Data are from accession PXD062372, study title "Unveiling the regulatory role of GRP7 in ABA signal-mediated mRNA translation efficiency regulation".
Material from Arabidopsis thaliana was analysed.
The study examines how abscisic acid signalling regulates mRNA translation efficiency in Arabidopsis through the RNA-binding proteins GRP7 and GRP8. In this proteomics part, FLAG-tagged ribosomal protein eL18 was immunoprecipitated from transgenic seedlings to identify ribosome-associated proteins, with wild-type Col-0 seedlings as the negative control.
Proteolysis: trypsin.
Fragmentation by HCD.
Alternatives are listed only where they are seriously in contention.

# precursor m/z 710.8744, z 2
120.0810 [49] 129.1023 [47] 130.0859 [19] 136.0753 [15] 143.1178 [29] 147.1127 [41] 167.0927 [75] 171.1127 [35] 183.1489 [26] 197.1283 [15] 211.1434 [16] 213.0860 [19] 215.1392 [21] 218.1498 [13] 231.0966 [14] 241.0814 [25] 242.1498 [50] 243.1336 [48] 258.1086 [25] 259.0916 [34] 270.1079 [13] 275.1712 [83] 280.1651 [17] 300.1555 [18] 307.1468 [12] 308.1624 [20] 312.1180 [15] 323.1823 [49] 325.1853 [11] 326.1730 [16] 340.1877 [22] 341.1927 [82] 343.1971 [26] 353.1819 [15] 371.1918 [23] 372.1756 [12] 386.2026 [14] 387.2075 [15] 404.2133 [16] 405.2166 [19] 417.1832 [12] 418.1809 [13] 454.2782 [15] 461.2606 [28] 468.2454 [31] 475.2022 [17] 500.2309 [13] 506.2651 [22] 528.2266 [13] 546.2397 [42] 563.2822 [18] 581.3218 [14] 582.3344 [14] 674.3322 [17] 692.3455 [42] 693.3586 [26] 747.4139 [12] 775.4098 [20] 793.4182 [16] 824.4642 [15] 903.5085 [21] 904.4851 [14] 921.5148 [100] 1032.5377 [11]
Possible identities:
- AGLEEPLEQIH[+57.0215]K, very likely
PTMs: carbamidomethylation on H11 | Chemical formula: C62H101N17O21 | Bond coverage: 8 of 11 | Neutral mass: 1419.734 Da | Residues the ladder does not order: A1-L3, L7-E8
Fragment annotation: {"147.1127": "y1 +K", "341.1927": "y2 +H[+57.0215]", "454.2782": "y3 +I", "582.3344": "y4 +Q", "824.4642": "y6 +LE", "921.5148": "y7 +P", "461.2606": "y7^2", "242.1498": "b3 +AGL", "371.1918": "b4 +E", "500.2309": "b5 +E", "129.1023": "y1-H2O", "130.0859": "y1-NH3", "323.1823": "y2-H2O", "903.5085": "y7-H2O", "904.4851": "y7-NH3", "1032.5377": "y8-H2O", "353.1819": "b4-H2O", "343.1971": "a4", "300.1555": "GLE internal", "340.1877": "EPL internal", "372.1756": "LEE internal", "468.2454": "PLEQ internal", "775.4098": "PLEQIH[+57.0215] internal"}